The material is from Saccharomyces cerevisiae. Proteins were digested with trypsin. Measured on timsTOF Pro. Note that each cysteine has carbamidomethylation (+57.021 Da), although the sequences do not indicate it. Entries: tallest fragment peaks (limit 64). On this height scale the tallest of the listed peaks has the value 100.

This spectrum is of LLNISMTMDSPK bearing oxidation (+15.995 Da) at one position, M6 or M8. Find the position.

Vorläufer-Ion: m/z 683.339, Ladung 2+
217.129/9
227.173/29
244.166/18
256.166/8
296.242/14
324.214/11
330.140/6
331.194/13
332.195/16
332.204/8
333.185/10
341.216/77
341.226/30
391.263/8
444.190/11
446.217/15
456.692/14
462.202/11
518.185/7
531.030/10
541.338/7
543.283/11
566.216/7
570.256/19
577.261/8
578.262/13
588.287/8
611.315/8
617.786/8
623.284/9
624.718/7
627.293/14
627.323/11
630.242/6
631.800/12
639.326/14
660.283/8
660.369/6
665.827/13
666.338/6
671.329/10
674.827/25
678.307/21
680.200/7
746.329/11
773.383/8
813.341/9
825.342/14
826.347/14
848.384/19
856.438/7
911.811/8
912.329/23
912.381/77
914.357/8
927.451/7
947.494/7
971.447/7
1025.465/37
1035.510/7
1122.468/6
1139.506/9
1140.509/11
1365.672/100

The modification resides on M6; written in full, LLNISM[Oxidation]TMDSPK. The ion evidence from y5 at 577.261 and y6 at 678.307 matches a modified M6 and not a modification on M8.

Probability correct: 0.99
Matched peaks: y2 244.166; y3 331.194; y4 446.217; y5 577.261; y6 678.307; y7 825.342; y8 912.381; y8++ 456.692; y9 1025.465; y10 1139.506; y10++ 570.256; b2 227.173; b3 341.216; b5 541.338; y10-NH3 1122.468; y11-H2O++ 617.786; b6-NH3 671.329; parent-NH3++ 674.827; parent 1365.672; NISM[Oxidation] internal 462.202; y7 M+1 826.347; y10 M+1 1140.509